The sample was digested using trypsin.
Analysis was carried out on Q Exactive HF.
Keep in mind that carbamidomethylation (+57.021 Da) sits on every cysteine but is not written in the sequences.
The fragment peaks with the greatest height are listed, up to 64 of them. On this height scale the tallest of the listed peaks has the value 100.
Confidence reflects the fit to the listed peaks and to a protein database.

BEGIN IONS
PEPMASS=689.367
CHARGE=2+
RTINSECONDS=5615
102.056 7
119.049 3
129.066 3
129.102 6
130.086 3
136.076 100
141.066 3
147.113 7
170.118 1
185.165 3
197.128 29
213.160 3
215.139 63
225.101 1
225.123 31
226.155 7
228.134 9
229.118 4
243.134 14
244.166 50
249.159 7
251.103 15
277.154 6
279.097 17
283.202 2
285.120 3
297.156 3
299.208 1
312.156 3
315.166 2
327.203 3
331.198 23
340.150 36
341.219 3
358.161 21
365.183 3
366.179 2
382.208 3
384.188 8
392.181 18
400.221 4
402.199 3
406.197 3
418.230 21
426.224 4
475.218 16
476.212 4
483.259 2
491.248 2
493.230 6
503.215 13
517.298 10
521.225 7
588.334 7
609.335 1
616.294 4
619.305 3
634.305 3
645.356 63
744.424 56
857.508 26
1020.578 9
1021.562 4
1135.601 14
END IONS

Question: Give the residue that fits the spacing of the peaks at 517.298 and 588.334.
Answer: Observed difference: 71.036. Matching residue: alanine (A). Residue mass: 71.037.

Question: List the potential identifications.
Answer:
#1 ELDYLVGAVSSPK (prob. 0.99)

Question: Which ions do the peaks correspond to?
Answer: 147.113 is y1, 244.166 is y2, 331.198 is y3, 418.230 is y4, 517.298 is y5, 588.334 is y6, 645.356 is y7, 744.424 is y8, 857.508 is y9, 1020.578 is y10, 1135.601 is y11, 243.134 is b2, 358.161 is b3, 521.225 is b4, 634.305 is b5, 129.102 is y1-H2O, 130.086 is y1-NH3, 226.155 is y2-H2O, 400.221 is y4-H2O, 225.123 is b2-H2O, 340.150 is b3-H2O, 503.215 is b4-H2O, 616.294 is b5-H2O, 102.056 is a1, 215.139 is a2, 493.230 is a4, 129.066 is GA internal, 185.165 is LV-CO internal, 213.160 is LV internal, 228.134 is VGA internal, 229.118 is LD internal, 249.159 is YL-CO internal, 251.103 is DY-CO internal, 277.154 is YL internal, 279.097 is DY internal, 315.166 is GAVS internal, 327.203 is VGAV internal, 341.219 is LVGA internal, 392.181 is LDY internal, 491.248 is DYLV internal, 136.076 is imm Y